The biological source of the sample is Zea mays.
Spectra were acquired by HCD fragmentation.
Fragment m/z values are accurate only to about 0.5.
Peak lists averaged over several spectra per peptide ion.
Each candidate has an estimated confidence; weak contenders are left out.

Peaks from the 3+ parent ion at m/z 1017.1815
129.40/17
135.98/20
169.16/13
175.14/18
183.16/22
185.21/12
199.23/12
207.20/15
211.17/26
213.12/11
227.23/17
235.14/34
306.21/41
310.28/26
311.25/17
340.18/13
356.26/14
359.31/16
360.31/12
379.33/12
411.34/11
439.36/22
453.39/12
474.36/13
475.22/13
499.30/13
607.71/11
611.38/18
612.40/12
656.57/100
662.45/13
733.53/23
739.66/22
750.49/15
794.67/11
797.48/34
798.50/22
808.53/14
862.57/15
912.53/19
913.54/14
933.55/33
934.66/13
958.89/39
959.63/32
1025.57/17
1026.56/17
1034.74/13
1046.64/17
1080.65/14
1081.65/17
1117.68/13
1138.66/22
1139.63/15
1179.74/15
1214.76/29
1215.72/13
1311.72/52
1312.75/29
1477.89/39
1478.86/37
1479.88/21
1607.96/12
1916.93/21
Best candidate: QAGVPVIGLAAGEPDFDTPPAIAEAGMDAIR
Match confidence: very likely
Other candidates: n/a
PTMs: none
Molecular formula: C134H213N35O44S
Monoisotopic mass: 3048.5226 Da
Backbone bonds with an ion: 15 of 30
Stretches of unproven order: Q1-G3, V6-G12, E13-T18, G26-M27, A29-I30
Marked peaks: 129.40 (b(3)++); 175.14 (y(1)+); 183.16 (b(2)-NH3+); 227.23 (b(5)++); 356.26 (b(4)+); 359.31 (y(3)+); 453.39 (b(5)+); 474.36 (y(4)+); 656.57 (y(13)++); 662.45 (y(6)+); 733.53 (y(7)+); 862.57 (y(8)+); 933.55 (y(9)+); 934.66 (y(9)+ M+1); 959.63 (b(11)-H2O+); 1034.74 (b(12)+); 1046.64 (y(10)+); 1117.68 (y(11)+); 1214.76 (y(12)+); 1215.72 (y(12)+ M+1); 1311.72 (y(13)+); 1312.75 (y(13)+ M+1)